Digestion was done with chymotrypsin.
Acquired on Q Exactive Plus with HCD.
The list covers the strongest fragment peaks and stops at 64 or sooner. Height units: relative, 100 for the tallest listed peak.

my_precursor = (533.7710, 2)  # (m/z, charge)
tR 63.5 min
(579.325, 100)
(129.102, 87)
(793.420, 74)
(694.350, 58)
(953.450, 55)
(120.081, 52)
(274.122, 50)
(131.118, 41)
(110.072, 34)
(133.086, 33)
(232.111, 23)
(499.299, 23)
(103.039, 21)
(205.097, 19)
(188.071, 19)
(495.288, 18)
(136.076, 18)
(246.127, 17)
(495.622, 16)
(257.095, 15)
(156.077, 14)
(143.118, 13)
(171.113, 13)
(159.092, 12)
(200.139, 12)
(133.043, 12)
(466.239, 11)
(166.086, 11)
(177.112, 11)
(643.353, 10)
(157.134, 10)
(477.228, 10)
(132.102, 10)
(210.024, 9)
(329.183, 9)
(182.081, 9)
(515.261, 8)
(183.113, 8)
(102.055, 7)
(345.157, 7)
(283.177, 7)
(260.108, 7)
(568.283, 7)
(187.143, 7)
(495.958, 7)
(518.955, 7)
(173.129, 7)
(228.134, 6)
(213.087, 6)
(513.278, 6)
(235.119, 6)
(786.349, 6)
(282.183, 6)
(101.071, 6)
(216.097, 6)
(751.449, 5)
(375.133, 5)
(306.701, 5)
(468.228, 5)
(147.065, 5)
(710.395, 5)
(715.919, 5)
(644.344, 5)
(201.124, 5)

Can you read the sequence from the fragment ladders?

Neutral mass 1065.527 Da (precursor m/z 533.7710, 2+).

Series: y; read from: C-terminus; start: water plus a proton (19.018):
y1 182.081: +163.063 = Y
y3 466.239: +284.158 = perhaps Q + R (order unknown)
y4 579.325: +113.086 = L/I
y5 694.350: +115.025 = D
y6 793.420: +99.070 = V
y7 953.450: +160.030 = C(+57.02)
From the last y ion to the intact peptide (MH+): 113.08 = L/I

Reading, N- to C-terminus: LC[Carbamidomethyl]VDL<284.158>Y (unresolved stretches are given as masses). Mass does not tell L from I, so L stands for either.

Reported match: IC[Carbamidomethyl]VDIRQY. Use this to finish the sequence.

284.158 = RQ (calculated 284.160)
The whole peptide comes to 1065.528 Da, against 1065.527 measured.

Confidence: near certain
Peaks accounted for: 101.071: imm. Q | 133.043: imm. C(cam) | 136.076: imm. Y | 182.081: y1 | 246.127: a2 | 274.122: b2 | 375.133: int C[Carbamidomethyl]VD | 466.239: y3 | 468.228: y7-18^2+ | 477.228: y7^2+ | 513.278: int DIRQ | 579.325: y4 | 694.350: y5 | 793.420: y6 | 953.450: y7